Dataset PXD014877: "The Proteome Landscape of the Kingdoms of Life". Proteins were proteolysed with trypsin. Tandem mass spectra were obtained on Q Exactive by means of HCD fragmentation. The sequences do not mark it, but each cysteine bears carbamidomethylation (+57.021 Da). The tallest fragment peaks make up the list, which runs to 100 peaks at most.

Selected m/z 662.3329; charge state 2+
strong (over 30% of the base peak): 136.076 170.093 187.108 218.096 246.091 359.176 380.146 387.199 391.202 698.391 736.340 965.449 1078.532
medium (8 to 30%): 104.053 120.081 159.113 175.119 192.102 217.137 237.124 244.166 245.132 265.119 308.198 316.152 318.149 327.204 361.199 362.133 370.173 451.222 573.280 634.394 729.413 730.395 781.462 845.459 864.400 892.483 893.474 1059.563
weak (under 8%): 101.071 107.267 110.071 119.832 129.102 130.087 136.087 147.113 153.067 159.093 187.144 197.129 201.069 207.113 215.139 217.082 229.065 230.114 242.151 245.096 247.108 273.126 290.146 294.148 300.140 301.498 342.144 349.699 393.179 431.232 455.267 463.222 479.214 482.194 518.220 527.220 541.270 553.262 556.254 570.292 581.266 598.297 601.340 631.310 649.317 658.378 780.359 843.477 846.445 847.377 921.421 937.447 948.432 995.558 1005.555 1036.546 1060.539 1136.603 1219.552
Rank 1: YTDVFPPIPM(+15.99)K
Confidence: confident
Modifications: oxidation on M10
Monoisotopic mass: 1322.6581 Da
Precursor error: -5.1 ppm
Share of listed intensity explained: 33%
Cleavages seen: 8 of 10
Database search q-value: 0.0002
Source protein: Nucleolar protein 6 (NOL6, A0A8V0Y6V2)
Protein's organism: Gallus gallus
Fragment matches:
immonium M	104.053
immonium F	120.081
y1-H2O+	129.102
y1-NH3+	130.087
immonium Y	136.076
y1+	147.113
a2+	237.124
b2-H2O+	247.108
b2+	265.119
y2+	294.148
int PPI	308.198
int TDV	316.152
y3-CH4SO+	327.204
y6++	349.699
b3-H2O+	362.133
b3+	380.146
y3+	391.202
a4+	451.222
int FPPI	455.267
int TDVF	463.222
b4+	479.214
y5+	601.340
y6-CH4SO+	634.394
y6+	698.391
y7-CH4SO+	781.462
y7+	845.459
y9-CH4SO+	995.558
y9+	1059.563